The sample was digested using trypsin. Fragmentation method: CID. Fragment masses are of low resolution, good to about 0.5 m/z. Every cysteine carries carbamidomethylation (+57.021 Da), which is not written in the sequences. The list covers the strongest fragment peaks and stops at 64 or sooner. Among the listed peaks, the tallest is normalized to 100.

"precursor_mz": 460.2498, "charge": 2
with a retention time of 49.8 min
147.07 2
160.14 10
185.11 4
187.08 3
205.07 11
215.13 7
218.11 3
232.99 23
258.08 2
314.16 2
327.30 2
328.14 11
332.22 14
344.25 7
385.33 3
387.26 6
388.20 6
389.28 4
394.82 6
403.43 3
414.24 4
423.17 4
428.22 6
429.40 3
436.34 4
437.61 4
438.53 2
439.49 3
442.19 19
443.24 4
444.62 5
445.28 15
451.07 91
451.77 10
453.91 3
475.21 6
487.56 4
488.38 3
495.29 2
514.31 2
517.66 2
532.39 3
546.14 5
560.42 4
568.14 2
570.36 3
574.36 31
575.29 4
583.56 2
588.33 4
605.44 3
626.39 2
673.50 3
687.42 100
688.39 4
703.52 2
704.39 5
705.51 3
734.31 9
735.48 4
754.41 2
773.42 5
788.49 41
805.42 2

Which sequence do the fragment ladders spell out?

Precursor m/z 460.2498 at 2+ works out to 918.485 Da neutral mass.

Here is the y series, read from the C-terminus and starting from water plus a proton (19.018):
y1 147.07: +128.05 = K/Q
y3 332.22: +185.15 = a gap that may be A + N, or G + K/Q (this step gives no order)
y4 445.28: +113.06 = L/I
y5 574.36: +129.08 = E
y6 687.42: +113.06 = L/I
y7 788.49: +101.07 = T
Spacing between the final y ion and MH+: 131.00 = M

b ladder, starting at 1.007 for a proton, read from the N-terminus:
b2 232.99: +231.98 = a gap that may be M + T (this step gives no order)
b4 475.21: +242.22 = a gap that may be E + L/I, or K/Q + N (this step gives no order)
b5 588.33: +113.12 = L/I
b7 773.42: +185.09 = a gap that may be A + N, or G + K/Q (this step gives no order)
End of the b ladder to MH+ - H2O: 128.06 = K/Q

Together the steps give MTLEL[185.09 Da](K/Q), with each open stretch written as its mass. Mass does not tell L from I, so L stands for either.

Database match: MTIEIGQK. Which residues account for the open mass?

185.09: GQ, 185.080 by calculation
Its calculated mass is 918.484 Da, and the precursor gives 918.485.

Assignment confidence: 99%
Explained peaks: 147.07 -> y1, 332.22 -> y3, 445.28 -> y4, 574.36 -> y5, 687.42 -> y6, 788.49 -> y7, 232.99 -> b2, 475.21 -> b4, 588.33 -> b5, 773.42 -> b7, 314.16 -> y3-H2O, 428.22 -> y4-NH3, 215.13 -> b2-H2O, 328.14 -> b3-H2O, 570.36 -> b5-H2O, 205.07 -> a2, 451.07 -> p-H2O^2, 575.29 -> y5 M+1, 688.39 -> y6 M+1